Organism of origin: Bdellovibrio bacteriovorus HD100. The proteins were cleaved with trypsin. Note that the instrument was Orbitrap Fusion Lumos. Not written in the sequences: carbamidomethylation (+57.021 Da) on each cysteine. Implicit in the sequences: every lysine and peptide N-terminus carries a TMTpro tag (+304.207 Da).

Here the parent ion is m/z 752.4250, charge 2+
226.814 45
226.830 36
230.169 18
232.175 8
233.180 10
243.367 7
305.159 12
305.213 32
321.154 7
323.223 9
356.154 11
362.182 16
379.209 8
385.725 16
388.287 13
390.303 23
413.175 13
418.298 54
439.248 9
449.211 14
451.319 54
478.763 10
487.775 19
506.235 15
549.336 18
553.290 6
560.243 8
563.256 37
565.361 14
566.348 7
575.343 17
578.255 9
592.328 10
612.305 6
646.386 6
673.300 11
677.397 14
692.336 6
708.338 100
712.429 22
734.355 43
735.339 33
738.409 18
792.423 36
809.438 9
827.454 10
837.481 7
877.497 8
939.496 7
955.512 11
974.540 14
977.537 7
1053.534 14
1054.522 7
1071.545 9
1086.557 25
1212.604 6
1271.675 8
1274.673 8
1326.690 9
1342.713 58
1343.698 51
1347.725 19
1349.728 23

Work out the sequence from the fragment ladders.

The precursor at m/z 752.4250 with charge 2+ has a neutral mass of 1502.835 Da.

y series, read from the C-terminus, beginning at water plus a proton (19.018):
y1 451.319: +432.301 = K(+304.21)
y2 565.361: +114.042 = N
y3 712.429: +147.068 = F
y4 827.454: +115.025 = D
y5 955.512: +128.058 = Q
y6 1086.557: +131.045 = M
Difference between MH+ and the last y ion: 417.29 = L/I with the terminal +304.21

b ladder, read from the N-terminal end, beginning with a proton (1.007):
b1 418.298: +417.291 = L/I with the terminal +304.21
b2 549.336: +131.038 = M
b3 677.397: +128.061 = Q
b4 792.423: +115.026 = D
b5 939.496: +147.073 = F
b6 1053.534: +114.038 = N
From the final b ion to the whole peptide (MH+ minus water): 432.30 = K(+304.21)

For the matched peptide, IMQDFNK, the calculated mass is 1502.841 Da. The masses do not tell L from I, so that choice is not read from the ladders.

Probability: 99%
Marked peaks: 305.21 is tag ion, 390.30 is a1, 418.30 is b1, 451.32 is y1, 549.34 is b2, 565.36 is y2, 677.40 is b3, 712.43 is y3, 792.42 is b4, 809.44 is y4-H2O, 827.45 is y4, 939.50 is b5, 955.51 is y5, 1053.53 is b6, 1086.56 is y6